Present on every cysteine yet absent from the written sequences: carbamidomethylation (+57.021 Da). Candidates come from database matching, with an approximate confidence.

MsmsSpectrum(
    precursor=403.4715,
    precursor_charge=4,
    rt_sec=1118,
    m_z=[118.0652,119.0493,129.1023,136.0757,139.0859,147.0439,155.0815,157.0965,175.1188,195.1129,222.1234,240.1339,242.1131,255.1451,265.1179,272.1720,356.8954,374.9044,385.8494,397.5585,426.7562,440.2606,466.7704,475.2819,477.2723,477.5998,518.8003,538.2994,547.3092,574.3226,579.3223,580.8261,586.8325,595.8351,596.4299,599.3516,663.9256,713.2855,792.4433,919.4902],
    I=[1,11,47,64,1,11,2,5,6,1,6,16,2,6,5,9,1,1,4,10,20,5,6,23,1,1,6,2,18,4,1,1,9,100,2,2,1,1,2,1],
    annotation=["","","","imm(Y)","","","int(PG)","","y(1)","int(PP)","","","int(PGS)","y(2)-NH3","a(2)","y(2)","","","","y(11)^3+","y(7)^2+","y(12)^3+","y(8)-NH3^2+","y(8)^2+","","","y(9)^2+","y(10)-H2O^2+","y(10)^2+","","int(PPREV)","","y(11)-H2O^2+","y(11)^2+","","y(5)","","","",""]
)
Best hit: YEKPGSPPREVVPR
P(correct): 99%
PTMs: none | Chemical formula: C72H115N21O21 | Mass error: -0.5 ppm | Intensity explained: 71% | Bond coverage: 9 of 13 | Protein's organism: Homo sapiens

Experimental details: Species of origin: Homo sapiens. Experimental condition: material: saphenous vein tissue; clinical group: varicose vein; extract: 4 M guanidine hydrochloride extract. Digestion enzyme: trypsin. Fragmentation technique: HCD.